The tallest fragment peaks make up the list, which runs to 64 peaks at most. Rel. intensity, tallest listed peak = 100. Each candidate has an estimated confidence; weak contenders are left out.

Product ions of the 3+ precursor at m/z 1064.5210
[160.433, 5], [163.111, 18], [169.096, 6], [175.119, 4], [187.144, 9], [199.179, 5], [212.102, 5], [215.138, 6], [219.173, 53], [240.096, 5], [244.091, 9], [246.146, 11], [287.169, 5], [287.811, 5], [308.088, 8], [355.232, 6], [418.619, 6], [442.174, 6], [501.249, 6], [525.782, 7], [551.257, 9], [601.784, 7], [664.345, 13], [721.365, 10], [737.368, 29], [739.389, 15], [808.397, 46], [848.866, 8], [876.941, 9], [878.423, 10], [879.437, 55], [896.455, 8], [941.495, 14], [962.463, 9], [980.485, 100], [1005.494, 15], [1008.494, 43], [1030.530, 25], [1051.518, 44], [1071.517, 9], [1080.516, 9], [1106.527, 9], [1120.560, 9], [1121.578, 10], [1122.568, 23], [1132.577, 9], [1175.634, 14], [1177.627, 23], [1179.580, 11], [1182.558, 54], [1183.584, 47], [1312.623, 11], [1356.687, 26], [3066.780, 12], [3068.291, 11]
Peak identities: -
Interpretation: unidentified

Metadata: The sample is from Homo sapiens. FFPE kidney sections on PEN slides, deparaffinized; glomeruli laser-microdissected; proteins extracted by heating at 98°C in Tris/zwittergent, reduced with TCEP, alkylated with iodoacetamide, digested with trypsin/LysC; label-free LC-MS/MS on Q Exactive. Sample details: material: kidney glomeruli (laser-microdissected, FFPE biopsy); clinical group: primary focal segmental glomerulosclerosis. The proteins were cleaved with trypsin. Acquisition instrument: Q Exactive.